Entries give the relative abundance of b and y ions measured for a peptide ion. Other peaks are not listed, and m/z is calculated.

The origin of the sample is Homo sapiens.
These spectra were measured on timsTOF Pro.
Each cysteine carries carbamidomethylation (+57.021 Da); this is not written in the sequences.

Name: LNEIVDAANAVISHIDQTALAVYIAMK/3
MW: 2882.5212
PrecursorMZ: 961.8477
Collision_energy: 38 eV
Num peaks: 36
228.134 854 b2+
278.153 668 y2+
349.190 516 y3+
357.177 522 b3+
470.261 807 b4+
569.329 457 b5+
604.839 794 y11++
625.338 642 y5+
684.356 635 b6+
724.406 999 y6+
755.393 602 b7+
795.443 681 y7+
826.430 258 b8+
830.940 503 y15++
887.482 754 y16++
902.465 589 b17++
908.527 225 y8+
937.016 734 y17++
952.989 635 b18++
979.565 384 y9+
988.508 331 b19++
1029.556 417 y19++
1065.075 999 y20++
1080.568 384 b21++
1080.612 522 y10+
1100.593 589 y21++
1158.107 820 y22++
1207.641 734 y23++
1208.671 622 y11+
1223.663 357 b12+
1264.183 542 y24++
1323.698 265 y12+
1328.704 470 y25++
1385.726 754 y26++
1436.782 542 y13+
1573.841 304 y14+

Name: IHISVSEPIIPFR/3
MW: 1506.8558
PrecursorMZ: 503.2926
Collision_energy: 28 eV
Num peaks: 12
364.234 453 b3+
371.734 999 y6++
419.240 474 y3+
451.266 278 b4+
532.324 417 y4+
550.335 453 b5+
637.367 124 b6+
645.408 752 y5+
742.461 155 y6+
766.409 536 b7+
958.536 469 y8+
976.546 180 b9+

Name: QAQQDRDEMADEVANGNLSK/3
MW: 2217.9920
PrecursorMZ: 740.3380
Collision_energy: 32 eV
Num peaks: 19
352.190 785 y7++
518.293 42 y5+
551.733 999 b9++
587.251 502 b10++
624.798 395 y12++
632.336 400 y6+
644.765 437 b11++
703.373 618 y7+
709.286 855 b12++
758.820 288 b13++
802.442 753 y8+
882.397 362 y16++
931.484 214 y9+
971.418 205 b8+
993.435 256 b18++
1010.455 42 y18++
1045.974 543 y19++
1046.511 270 y10+
1117.548 237 y11+

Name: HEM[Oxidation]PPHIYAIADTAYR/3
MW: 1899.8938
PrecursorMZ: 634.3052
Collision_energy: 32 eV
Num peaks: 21
373.158 440 b6++
414.144 309 b3+
429.700 999 b7++
510.267 931 y4+
511.197 304 b4+
511.232 418 b8++
546.750 477 b9++
608.250 281 b5+
625.294 781 y5+
647.333 572 y11++
696.324 118 b12++
696.331 427 y6+
744.386 350 y13++
745.309 595 b6+
746.848 227 b13++
809.415 495 y7+
858.393 495 b7+
880.452 381 y8+
882.425 554 y15++
1043.516 450 y9+
1156.600 331 y10+

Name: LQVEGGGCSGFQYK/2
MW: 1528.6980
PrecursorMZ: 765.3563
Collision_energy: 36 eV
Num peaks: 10
310.176 817 y2+
438.235 752 y3+
527.282 999 b5+
585.303 709 y4+
729.357 655 y6+
801.356 730 b8+
889.387 430 y7+
1060.452 107 y10+
1189.494 752 y11+
1288.563 902 y12+

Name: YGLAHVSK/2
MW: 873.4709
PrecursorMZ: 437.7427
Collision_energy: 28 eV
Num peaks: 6
333.213 802 y3+
470.272 683 y4+
541.309 879 y5+
542.272 999 b5+
654.393 649 y6+
711.415 709 y7+